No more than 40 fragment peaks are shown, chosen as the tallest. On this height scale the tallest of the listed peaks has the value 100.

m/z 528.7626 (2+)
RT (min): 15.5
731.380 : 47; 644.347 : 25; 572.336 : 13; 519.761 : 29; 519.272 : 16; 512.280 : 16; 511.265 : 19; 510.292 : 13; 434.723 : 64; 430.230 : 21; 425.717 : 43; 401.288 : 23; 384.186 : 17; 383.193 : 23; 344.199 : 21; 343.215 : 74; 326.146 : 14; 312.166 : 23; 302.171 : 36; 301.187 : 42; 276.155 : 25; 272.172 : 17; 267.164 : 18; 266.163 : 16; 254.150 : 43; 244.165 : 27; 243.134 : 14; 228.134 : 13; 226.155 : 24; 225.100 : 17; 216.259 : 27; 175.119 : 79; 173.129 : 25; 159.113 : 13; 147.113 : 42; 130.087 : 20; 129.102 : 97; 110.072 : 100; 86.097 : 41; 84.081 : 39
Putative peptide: STHSGQVQGR (90%)
Mods: none | Calculated mass: 1055.5108 Da | Precursor mass error: -0.2 ppm | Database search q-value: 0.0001 | Measured neutral mass: 1055.511 Da | Stretches of unproven order: S1-T2, G5-G9
Fragment matches: 110.072 imm. H | 175.119 y1 | 434.723 y8 2+ | 731.380 y7 | 425.717 y8-H2O 2+ | 519.761 parent-H2O 2+ | 644.347 y6 | 326.146 b3

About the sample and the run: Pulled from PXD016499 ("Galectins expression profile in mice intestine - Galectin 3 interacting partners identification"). The sample under study is from Mus musculus. The study asks whether glycolipid- and galectin-driven (GL-Lect) endocytosis operates in mouse intestinal enterocytes. Galectins in jejunum enterocyte lysates were enriched with lactose beads and identified by MS. His-tagged galectin-3 bound to jejunum (versus PBS alone) was pulled down with Ni-NTA to identify its binding partners. Proteolysis: trypsin. Ion dissociation was performed by HCD.